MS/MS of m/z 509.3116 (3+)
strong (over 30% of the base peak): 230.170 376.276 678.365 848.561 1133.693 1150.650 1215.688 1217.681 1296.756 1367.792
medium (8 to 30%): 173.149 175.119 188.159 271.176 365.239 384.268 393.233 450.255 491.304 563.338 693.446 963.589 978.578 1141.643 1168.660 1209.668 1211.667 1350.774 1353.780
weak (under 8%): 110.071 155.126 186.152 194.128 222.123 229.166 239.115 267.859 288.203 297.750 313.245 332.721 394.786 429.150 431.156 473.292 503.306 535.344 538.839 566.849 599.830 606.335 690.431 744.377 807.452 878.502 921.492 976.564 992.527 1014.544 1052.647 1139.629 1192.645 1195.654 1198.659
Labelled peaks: [(376.276, "y1 +K[TMT6plex]"), (491.304, "y2 +D"), (848.561, "y3 +K[TMT6plex]"), (963.589, "y4 +D"), (538.839, "y5^2+ +I"), (1133.693, "y6 +G"), (393.233, "b1 +[TMT6plex]-Y"), (450.255, "b2 +G"), (563.338, "b3 +I"), (678.365, "b4 +D"), (1150.650, "b6 +K[TMT6plex]D"), (473.292, "y2-18"), (365.239, "a1"), (535.344, "a3"), (503.306, "precursor-18^3+"), (230.170, "tag ion")]
ID: [TMT6plex]-YGIDK[TMT6plex]DK[TMT6plex] [very high]
Modified residues: a TMT 6/10/11-plex tag on the N-terminus, a TMT 6/10/11-plex tag on K5 and a TMT 6/10/11-plex tag on K7
Monoisotopic mass: 1524.9120 Da
Error: +0.6 ppm
Cleavages seen: 6 of 6
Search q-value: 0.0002
Order not shown by the fragments: none

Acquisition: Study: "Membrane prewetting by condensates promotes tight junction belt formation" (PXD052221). The sample derives from Canis lupus familiaris. Conditions of this sample: strain: MDCK-II. Protease: trypsin. Instrument of acquisition: Orbitrap Fusion Lumos.